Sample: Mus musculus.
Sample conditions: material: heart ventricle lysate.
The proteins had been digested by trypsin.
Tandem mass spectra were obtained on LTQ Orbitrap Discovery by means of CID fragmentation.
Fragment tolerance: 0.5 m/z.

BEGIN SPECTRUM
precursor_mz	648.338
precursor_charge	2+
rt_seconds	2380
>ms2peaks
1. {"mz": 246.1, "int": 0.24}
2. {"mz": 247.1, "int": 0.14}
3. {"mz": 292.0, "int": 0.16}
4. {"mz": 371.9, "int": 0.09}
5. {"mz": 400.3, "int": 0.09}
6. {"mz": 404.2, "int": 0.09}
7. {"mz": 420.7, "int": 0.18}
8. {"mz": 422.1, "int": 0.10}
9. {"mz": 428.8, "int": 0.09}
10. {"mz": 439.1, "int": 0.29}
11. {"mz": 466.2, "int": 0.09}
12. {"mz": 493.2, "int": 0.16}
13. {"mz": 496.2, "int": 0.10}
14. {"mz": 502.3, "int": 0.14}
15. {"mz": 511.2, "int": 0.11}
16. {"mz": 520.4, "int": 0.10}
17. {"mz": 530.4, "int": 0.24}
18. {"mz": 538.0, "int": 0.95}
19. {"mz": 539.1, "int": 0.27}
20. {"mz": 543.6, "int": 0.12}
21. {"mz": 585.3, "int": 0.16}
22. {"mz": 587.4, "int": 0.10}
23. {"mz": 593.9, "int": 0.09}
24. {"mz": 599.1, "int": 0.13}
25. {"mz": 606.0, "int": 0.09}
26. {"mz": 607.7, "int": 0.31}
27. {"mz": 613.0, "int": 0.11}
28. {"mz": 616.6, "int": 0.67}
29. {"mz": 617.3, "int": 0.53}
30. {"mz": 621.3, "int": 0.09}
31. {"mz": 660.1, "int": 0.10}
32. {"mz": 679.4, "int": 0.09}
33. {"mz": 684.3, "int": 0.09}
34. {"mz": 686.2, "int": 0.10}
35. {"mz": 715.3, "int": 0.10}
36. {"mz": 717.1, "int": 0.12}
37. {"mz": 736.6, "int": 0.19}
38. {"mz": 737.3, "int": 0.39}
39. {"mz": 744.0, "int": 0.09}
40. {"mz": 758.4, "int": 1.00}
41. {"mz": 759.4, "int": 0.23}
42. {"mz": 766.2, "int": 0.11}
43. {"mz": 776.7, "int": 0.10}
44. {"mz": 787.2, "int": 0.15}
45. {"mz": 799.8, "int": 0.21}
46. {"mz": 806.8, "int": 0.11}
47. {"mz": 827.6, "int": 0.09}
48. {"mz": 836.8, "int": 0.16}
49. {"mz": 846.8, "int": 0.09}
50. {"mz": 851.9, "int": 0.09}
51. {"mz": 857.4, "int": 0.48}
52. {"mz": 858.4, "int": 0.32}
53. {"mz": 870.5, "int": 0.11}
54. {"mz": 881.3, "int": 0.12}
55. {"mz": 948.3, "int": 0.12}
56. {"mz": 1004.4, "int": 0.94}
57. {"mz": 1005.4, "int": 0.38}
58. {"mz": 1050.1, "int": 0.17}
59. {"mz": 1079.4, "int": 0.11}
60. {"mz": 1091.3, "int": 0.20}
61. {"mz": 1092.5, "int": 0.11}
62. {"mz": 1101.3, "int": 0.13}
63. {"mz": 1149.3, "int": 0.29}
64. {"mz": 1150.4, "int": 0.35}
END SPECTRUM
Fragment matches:
- 246.1: y2 +VK
- 758.4: y7
- 857.4: y8 +V
- 1004.4: y9 +M[Oxidation]
- 1091.3: y10 +S
- 292.0: b2 +[Carbamidomethyl]-FS
- 439.1: b3 +M[Oxidation]
- 538.0: b4 +V
- 766.2: b6 +ID
- 1149.3: b10
- 539.1: b4 isotope
- 759.4: y7 isotope
- 858.4: y8 isotope
- 1005.4: y9 isotope
- 1092.5: y10 isotope
ID: [Carbamidomethyl]-FSM[Oxidation]VIDNGIVK
Est. probability: 85%
Other candidates: nothing close
PTMs: carbamidomethylation on the N-terminus and oxidation on M3; Elemental formula: C57H94N14O18S; Theoretical neutral mass: 1294.6591 Da; Share of listed intensity explained: 44%; Cleavages seen: 7 of 10; Protein's organism: Mus musculus; Precursor neutral mass: 1294.661 Da